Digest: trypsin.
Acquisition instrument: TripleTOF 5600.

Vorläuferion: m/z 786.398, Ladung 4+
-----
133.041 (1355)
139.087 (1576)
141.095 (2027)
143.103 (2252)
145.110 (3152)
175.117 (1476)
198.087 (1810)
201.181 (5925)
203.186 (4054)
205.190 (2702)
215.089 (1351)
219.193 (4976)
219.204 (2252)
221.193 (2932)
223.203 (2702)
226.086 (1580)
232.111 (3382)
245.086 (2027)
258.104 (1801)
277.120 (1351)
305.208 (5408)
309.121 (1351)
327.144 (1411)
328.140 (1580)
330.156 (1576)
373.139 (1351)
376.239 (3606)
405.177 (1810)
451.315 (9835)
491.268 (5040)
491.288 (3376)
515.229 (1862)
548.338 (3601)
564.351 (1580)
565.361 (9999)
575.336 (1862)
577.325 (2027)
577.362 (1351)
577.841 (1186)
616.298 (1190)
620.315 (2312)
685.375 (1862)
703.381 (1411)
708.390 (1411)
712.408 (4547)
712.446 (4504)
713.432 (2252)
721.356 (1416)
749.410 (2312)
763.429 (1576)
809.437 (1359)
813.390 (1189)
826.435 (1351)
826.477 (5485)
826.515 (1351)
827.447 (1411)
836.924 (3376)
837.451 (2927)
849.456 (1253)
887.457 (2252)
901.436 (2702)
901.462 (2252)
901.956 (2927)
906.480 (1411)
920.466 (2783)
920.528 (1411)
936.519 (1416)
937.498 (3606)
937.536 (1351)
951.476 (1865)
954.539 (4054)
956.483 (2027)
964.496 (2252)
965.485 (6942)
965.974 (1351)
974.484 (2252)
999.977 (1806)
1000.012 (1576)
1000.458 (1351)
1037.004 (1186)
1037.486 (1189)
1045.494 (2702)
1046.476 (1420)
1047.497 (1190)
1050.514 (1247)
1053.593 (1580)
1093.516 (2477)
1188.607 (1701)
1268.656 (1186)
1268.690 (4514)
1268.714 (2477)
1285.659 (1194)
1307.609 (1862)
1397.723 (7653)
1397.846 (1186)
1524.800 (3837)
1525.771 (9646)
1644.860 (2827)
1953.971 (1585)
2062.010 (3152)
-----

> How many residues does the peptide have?
Residues: 18.

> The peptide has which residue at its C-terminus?
Lysine [K].

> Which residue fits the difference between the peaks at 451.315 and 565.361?
The spacing of 114.046 matches asparagine (N), whose residue mass is 114.043.

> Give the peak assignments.
451.315	y1
565.361	y2
826.477	y4
954.539	y5
1053.593	y6
491.268	b2
620.315	b3
721.356	b4
577.325	b5++
1268.690	b6
1397.723	b7
1525.771	b8
836.924	b9++
901.462	b10++
965.485	b11++
1045.494	b12++
548.338	y2-NH3
809.437	y4-NH3
937.498	y5-NH3
956.483	b11-H2O++
1037.004	b12-NH3++
405.177	internal EQF
133.041	imm. C(cam)
305.208	whole tag
901.956	b10++ iso1

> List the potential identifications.
[+304.2054]-ADETK[+304.2054]DEQFEQC[+57.0215]VQNFNK[+304.2054]
How sure: 99%

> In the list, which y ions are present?
y1, y2, y4, y5 and y6.